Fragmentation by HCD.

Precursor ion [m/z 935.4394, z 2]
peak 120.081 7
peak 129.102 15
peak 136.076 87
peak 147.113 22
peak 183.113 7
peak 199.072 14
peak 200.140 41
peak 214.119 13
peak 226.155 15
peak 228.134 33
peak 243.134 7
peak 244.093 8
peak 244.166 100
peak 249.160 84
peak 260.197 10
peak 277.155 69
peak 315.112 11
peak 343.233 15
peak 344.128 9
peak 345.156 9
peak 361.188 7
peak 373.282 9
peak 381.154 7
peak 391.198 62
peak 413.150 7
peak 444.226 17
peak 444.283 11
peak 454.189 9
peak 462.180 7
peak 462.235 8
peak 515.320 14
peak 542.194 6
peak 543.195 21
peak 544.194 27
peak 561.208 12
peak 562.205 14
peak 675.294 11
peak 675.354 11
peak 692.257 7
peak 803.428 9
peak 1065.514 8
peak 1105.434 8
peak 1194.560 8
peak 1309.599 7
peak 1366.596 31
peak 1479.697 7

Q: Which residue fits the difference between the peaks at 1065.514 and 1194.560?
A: Gap: 129.046 | Match: glutamate (E) | Residue mass: 129.043

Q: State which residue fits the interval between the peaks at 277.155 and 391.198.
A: The spacing of 114.043 matches asparagine (N), whose residue mass is 114.043.

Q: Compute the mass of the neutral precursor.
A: With 1.00728 as the proton mass, (m/z − 1.00728) × 2 = 1868.864 Da.

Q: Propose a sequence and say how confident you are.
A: YLNLGDEENFC(+57.02)ATVPK
Conf.: high

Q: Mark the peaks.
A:
120.081  immonium F
129.102  y1-H2O
136.076  immonium Y
147.113  y1
200.140  internal-LN-CO
226.155  y2-H2O
228.134  internal-LN
244.093  internal-EN
244.166  y2
249.160  a2
277.155  b2
343.233  y3
391.198  b3
444.283  y4
515.320  y5
675.294  y12-NH3++
675.354  y6
1065.514  y9
1194.560  y10
1366.596  y12
1479.697  y13

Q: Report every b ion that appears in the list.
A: b2 and b3.

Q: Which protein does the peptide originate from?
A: Ubiquitin conjugation factor E4 A (UBE4A, Q14139), residues 919 to 934.